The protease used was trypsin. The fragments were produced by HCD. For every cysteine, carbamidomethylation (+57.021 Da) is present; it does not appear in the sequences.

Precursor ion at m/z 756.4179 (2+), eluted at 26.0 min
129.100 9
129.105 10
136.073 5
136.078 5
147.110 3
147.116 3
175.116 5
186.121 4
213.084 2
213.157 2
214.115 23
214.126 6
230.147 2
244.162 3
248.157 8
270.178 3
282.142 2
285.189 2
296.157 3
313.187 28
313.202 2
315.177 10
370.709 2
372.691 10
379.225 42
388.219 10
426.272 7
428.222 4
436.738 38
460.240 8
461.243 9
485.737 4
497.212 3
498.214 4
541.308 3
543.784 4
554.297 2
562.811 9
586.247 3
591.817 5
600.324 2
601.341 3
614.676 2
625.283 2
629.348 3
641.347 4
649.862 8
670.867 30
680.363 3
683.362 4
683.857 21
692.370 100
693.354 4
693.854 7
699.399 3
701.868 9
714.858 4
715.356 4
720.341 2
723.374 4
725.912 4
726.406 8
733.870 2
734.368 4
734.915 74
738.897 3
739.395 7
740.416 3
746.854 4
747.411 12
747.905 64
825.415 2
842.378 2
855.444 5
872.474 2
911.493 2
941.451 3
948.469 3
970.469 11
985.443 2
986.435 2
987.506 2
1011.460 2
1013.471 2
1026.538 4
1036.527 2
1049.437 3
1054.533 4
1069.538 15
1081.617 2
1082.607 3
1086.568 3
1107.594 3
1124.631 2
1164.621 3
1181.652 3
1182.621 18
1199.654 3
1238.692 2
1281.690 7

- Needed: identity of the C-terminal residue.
  It is lysine (K).

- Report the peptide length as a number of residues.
  A total of 14 residues.

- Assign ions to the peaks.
  147.110 (y1) | 186.121 (a2) | 214.115 (b2) | 285.189 (a3) | 313.187 (b3) | 370.709 (y7-17(2+)) | 379.225 (y7(2+)) | 388.219 (y4) | 426.272 (b4) | 428.222 (y8-17(2+)) | 436.738 (y8(2+)) | 485.737 (y9-17(2+)) | 543.784 (y10(2+)) | 554.297 (b10-17(2+)) | 562.811 (b10(2+)) | 591.817 (y11-17(2+)) | 600.324 (y11(2+)) | 601.341 (y6) | 641.347 (y12-17(2+)) | 649.862 (y12(2+)) | 683.362 (b13(2+)) | 699.399 (y13(2+)) | 740.416 (y7-17) | 747.411 (precursor-18(2+)) | 747.905 (precursor-17(2+)) | 855.444 (y8-17) | 872.474 (y8) | 911.493 (b8) | 970.469 (y9-17) | 987.506 (y9) | 1069.538 (y10-17) | 1086.568 (y10) | 1107.594 (b10-17) | 1124.631 (b10) | 1181.652 (y11-18) | 1182.621 (y11-17) | 1199.654 (y11) | 1281.690 (y12-17)

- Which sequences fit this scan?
    (carb)-AVVIVDDRGRPSGK | 99%

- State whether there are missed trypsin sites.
  The peptide has 1, after R8.

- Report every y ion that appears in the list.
  y1, y4, y6, y7, y8, y9, y10, y11, y12 and y13.